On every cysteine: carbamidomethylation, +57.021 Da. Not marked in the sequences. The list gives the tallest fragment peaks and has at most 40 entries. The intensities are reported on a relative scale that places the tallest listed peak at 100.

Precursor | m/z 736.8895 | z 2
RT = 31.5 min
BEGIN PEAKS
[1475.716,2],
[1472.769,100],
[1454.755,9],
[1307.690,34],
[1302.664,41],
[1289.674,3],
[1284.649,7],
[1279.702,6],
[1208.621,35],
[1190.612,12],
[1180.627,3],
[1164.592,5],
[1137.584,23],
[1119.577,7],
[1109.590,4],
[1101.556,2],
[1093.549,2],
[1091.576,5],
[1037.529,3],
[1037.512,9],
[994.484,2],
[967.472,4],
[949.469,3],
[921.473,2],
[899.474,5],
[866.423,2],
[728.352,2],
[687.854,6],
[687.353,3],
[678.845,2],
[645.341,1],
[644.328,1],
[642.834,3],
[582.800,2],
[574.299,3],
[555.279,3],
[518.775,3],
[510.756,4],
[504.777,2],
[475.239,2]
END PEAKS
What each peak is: 574.299 is y(5); 1302.664 is y(11); 687.353 is y(12)^2+ +A; 899.474 is b(8); 518.775 is b(9)^2+ +H; 1137.584 is b(10) +T; 1208.621 is b(11) +A; 1307.690 is b(12) +V; 1101.556 is y(9)-NH3; 1284.649 is y(11)-H2O; 642.834 is y(11)-H2O^2+; 678.845 is y(12)-NH3^2+; 1119.577 is b(10)-H2O; 1190.612 is b(11)-H2O; 1289.674 is b(12)-H2O; 645.341 is b(12)-H2O^2+; 1109.590 is a(10); 1180.627 is a(11); 1279.702 is a(12); 1472.769 is precursor
Suggested sequence: VAPSPRYQHTAVF, 99%
Modified residues: none | Molecular formula: C68H101N19O18 | Calculated monoisotopic mass: 1471.7572 Da | Precursor error: +4.9 ppm | Intensity explained: 81% | Backbone bonds with an ion: 7 of 12 | Observed mass: 1471.764 Da

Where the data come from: The origin of the sample is Arabidopsis thaliana. Digestion was done with chymotrypsin.